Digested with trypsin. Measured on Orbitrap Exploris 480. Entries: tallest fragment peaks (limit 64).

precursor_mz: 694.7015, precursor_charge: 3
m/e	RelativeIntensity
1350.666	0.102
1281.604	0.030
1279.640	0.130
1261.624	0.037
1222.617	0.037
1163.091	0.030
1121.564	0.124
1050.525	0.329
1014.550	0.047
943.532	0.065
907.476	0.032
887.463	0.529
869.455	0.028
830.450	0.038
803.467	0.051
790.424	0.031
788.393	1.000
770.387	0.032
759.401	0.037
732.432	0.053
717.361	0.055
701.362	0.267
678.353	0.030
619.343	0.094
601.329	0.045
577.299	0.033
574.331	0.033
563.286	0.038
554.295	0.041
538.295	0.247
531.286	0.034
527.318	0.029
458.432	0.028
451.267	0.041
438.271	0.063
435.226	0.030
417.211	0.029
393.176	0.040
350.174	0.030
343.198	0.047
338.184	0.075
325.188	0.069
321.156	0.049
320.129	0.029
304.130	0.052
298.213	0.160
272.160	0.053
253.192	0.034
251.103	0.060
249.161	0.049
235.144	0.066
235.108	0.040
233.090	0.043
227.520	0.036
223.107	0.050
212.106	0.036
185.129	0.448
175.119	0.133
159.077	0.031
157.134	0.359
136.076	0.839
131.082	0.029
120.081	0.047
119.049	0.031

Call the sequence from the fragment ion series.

The precursor sits at m/z 694.7015 with charge 3+, so the neutral mass is 2081.083 Da.

y-ion series, C-terminus onward, starting at 19.018 (water plus a proton):
y1 175.119: +156.101 = R
y2 338.184: +163.065 = Y
y3 451.267: +113.083 = L/I
y4 538.295: +87.028 = S
y5 701.362: +163.067 = Y
y6 788.393: +87.031 = S
y7 887.463: +99.070 = V
y8 1050.525: +163.062 = Y
y9 1121.564: +71.039 = A
y10 1222.617: +101.053 = T
y11 1279.640: +57.023 = G
y12 1350.666: +71.026 = A
Between the last y ion and the whole peptide (MH+): 731.42 = a gap, not read here

The b series is read from the N-terminus and starts from a proton (1.007):
b2 185.129: +184.122 = a gap, perhaps A + L/I
b3 298.213: +113.084 = L/I
b(n) 619.343: +321.130 = a gap, not read here
b(n) 732.432: +113.089 = L/I
b(n) 803.467: +71.035 = A

Putting the steps together: <gap 184.122>L<gap 321.130>LAGTAYVSYSLYR. This is not a full sequence. Any L could be I.

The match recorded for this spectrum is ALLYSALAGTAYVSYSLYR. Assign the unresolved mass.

184.122 = AL (calculated 184.121)
321.130 = YSA (calculated 321.132)
Its calculated mass is 2081.083 Da, and the precursor gives 2081.083.

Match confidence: 99%
Peak identities: 788.393 [y6], 136.076 [immonium Y], 887.463 [y7], 185.129 [b2], 157.134 [a2], 1050.525 [y8], 701.362 [y5], 538.295 [y4], 298.213 [b3], 175.119 [y1], 1279.640 [y11], 1121.564 [y9], 1350.666 [y12], 619.343 [b6], 338.184 [y2], 943.532 [b10-H2O], 251.103 [internal-YS], 272.160 [internal-SAL], 732.432 [b7], 803.467 [b8], 223.107 [internal-YS-CO], 321.156 [y2-NH3], 343.198 [internal-SALA], 601.329 [b6-H2O], 233.090 [internal-YS-H2O], 451.267 [y3], 393.176 [internal-GTAY], 235.108 [internal-AY], 1222.617 [y10], 1261.624 [y11-H2O], 770.387 [y6-H2O], 159.077 [internal-SA], 435.226 [y7-H2O++], 350.174 [internal-YVS], 131.082 [internal-SA-CO], 869.455 [y7-H2O]